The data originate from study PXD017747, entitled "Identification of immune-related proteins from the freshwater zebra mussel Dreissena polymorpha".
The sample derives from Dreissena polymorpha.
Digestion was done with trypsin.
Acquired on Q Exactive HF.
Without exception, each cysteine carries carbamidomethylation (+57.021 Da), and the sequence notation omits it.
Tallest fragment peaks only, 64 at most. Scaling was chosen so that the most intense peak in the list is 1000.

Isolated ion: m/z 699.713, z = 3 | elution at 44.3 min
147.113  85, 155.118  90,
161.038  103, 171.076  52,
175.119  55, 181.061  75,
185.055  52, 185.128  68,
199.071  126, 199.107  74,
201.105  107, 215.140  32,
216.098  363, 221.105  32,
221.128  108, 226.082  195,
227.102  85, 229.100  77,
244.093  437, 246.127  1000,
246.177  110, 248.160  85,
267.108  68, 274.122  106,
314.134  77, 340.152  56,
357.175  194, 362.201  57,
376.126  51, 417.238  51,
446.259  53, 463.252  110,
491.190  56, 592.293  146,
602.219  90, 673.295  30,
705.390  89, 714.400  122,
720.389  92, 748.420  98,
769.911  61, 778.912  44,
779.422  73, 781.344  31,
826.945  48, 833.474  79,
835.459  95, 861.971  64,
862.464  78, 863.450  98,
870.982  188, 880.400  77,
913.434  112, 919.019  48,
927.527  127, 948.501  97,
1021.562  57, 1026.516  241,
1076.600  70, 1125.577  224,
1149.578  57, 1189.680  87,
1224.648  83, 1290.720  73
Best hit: NELALEHTLKDIKETNTK
Confidence: secure
Other possibilities: none in contention
Modified residues: none
Bonds covered: 16 of 17
Observed mass: 2096.117 Da
Fragment ions: 147.113: y1, 185.128: internal-LA, 215.140: internal-TL, 216.098: a2, 226.082: b2-H2O, 244.093: b2, 248.160: y2, 267.108: internal-EH, 340.152: b3-NH3, 357.175: b3, 362.201: y3, 417.238: y7^2, 463.252: y4, 592.293: y5, 705.390: y12-H2O^2, 714.400: y12^2, 720.389: y6, 769.911: y13-H2O^2, 778.912: y13^2, 826.945: y14-NH3^2, 833.474: y7, 835.459: y14^2, 861.971: y15-H2O^2, 862.464: y15-NH3^2, 870.982: y15^2, 919.019: y16-NH3^2, 927.527: y16^2, 948.501: y8, 1076.600: y9, 1189.680: y10, 1290.720: y11